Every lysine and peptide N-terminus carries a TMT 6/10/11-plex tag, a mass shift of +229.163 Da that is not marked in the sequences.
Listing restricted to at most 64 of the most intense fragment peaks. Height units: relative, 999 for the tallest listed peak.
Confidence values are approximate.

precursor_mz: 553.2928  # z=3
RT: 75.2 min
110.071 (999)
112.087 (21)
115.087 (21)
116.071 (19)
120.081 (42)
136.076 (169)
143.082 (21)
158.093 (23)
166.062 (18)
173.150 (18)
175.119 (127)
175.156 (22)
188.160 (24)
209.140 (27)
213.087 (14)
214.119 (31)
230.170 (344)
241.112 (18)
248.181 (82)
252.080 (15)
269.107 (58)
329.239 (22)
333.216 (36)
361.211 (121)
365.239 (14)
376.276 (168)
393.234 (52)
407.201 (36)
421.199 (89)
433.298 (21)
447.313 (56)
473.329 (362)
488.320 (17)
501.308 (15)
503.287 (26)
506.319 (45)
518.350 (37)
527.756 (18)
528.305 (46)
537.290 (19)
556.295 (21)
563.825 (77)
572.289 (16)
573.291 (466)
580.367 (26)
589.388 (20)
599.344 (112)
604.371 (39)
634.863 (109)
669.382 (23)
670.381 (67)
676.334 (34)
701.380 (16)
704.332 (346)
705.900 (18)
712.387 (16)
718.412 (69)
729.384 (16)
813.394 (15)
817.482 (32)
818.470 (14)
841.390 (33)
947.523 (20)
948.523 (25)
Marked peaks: Imm-H at 110.071, int. PD at 213.087, int. VN at 214.119, intact tag at 230.170, int. MH-CO at 241.112, int. MH at 269.107, a1 at 333.216, b1 at 361.211, y1 at 376.276, b5++ at 421.199, y2 at 473.329, b7++ at 527.756, b3 at 573.291, y3 at 604.371, a4 at 676.334, y4-NH3 at 701.380, b4 at 704.332, y4 at 718.412, a5 at 813.394, y5 at 817.482, b5 at 841.390
Proposed sequence: MPDMHVNMPK, very high, 99%
Modifications: only the fixed ones; Chemical formula: C66[13C]8H122N16[15N]2O18S3; Share of listed intensity explained: 67%; Protein: Neuroblast differentiation-associated protein AHNAK (AHNAK, Q09666); Position in protein: 3283-3292; Order not shown by the fragments: P2-D3

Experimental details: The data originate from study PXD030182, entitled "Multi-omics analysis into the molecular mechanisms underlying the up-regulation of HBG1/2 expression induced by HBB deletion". Derived from Homo sapiens. FASP trypsin digestion, 6-plex TMT labelling, HPLC peptide fractionation, TiO2 phosphopeptide enrichment; nano-LC (EASY-nLC 1000) C18 gradient with formic acid/acetonitrile, Orbitrap Exploris 480, DDA top-15 HCD. Sample conditions: strain: HUDEP2; material: cells; mixed conditions: wild type and HBB knockout. Digested with trypsin. MS2 fragmentation method: HCD.